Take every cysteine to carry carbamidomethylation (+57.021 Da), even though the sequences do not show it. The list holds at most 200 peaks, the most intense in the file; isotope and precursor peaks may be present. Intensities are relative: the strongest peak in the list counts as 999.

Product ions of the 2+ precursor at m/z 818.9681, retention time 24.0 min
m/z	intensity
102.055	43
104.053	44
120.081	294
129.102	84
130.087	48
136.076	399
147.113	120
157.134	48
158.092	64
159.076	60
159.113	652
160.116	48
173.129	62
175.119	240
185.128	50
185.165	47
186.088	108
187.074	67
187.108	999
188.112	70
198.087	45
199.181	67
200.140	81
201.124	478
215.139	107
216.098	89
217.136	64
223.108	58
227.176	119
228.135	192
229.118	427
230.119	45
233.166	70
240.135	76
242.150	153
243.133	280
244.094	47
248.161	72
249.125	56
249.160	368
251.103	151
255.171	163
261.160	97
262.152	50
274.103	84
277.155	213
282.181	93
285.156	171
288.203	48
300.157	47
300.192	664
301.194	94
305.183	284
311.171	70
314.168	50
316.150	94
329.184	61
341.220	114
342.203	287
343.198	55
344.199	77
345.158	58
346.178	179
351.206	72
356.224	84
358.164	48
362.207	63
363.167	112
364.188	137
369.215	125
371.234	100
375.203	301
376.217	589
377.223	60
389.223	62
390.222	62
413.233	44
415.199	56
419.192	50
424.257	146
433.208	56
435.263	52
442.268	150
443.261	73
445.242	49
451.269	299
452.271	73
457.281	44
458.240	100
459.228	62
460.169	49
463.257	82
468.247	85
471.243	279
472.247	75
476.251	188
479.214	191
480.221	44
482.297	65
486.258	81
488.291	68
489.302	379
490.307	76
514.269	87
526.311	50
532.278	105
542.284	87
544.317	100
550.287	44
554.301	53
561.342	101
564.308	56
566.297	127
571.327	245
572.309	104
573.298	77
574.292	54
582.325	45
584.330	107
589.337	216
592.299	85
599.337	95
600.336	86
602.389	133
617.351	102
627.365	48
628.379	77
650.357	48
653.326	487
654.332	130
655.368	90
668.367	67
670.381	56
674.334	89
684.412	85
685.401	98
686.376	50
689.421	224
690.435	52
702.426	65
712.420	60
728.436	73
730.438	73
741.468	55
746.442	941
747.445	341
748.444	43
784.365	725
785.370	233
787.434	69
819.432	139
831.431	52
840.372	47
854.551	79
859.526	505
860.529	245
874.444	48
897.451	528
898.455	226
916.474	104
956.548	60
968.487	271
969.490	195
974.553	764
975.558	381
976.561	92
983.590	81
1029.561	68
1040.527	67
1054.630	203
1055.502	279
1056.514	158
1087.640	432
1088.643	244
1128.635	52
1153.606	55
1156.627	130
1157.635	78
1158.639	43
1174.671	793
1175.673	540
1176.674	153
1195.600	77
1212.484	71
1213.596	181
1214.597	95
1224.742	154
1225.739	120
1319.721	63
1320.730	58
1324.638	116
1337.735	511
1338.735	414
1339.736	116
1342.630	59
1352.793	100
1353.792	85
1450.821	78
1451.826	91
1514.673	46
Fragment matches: y1 = 147.113; y2 = 248.161; y3 = 305.183; y4 = 376.217; y5 = 489.302; y6 = 602.389; y7 = 689.421; y8 = 746.442; y9 = 859.526; y10 = 974.553; y11 = 1087.640; y12 = 1174.671; y13 = 1337.735; y14 = 1450.821; b2 = 187.108; b3 = 300.192; b4 = 463.257; b5 = 550.287; y1-H2O = 129.102; y1-NH3 = 130.087; y8-H2O = 728.436; y10-H2O = 956.548; y13-H2O = 1319.721; b3-H2O = 282.181; b4-H2O = 445.242; b5-H2O = 532.278; a2 = 159.113; a4 = 435.263; int LA-CO = 157.134; int GT = 159.076; int SL-CO = 173.129; int LA = 185.128; int LL-CO = 199.181; int SL = 201.124; int YS-CO = 223.108; int LL = 227.176; int LD = 229.118; int LAG = 242.150; int IY-CO = 249.160; int YS = 251.103; int IY = 277.155; int SLD = 316.150; int LDI = 342.203; int LAGT = 343.198; int IYS-H2O = 346.178; int IYS = 364.188; int YSLD = 479.214; imm(Y) = 136.076; a2 iso1 = 160.116; b2 iso1 = 188.112; int LD iso1 = 230.119; b3 iso1 = 301.194; y4 iso1 = 377.223; int YSLD iso1 = 480.221; y5 iso1 = 490.307; y8 iso1 = 747.445; y8 iso2 = 748.444; y9 iso1 = 860.529; y10 iso1 = 975.558; y10 iso2 = 976.561; y11 iso1 = 1088.643; y12 iso1 = 1175.673; y12 iso2 = 1176.674; y13-H2O iso1 = 1320.730; y13 iso1 = 1338.735; y13 iso2 = 1339.736; y14 iso1 = 1451.826
Best candidate: SVIYSLDIGSLLAGTK (probable)
Modified residues: none; Elemental formula: C74H125N17O24; Error: +8.1 ppm; Matched intensity: 52%; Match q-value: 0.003; Protein match: ATP-dependent Clp protease, ATP-binding subunit ClpA (VC_1144, Q9KSW2); Order taken from the database: S1-V2

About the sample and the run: This sample is of Vibrio cholerae O1 biovar El Tor str. N16961 origin. Membrane fractions of Vibrio cholerae wild type, a glpG deletion mutant and an rssP insertion mutant were compared by label-free proteomics. The aim was to find proteins that need the rhomboid proteases GlpG or RssP for membrane localization. Recorded for this sample: strain: N16961; material: membrane fraction; fraction: gel band 10. enzyme=trypsin. Source instrument: Orbitrap Fusion Lumos.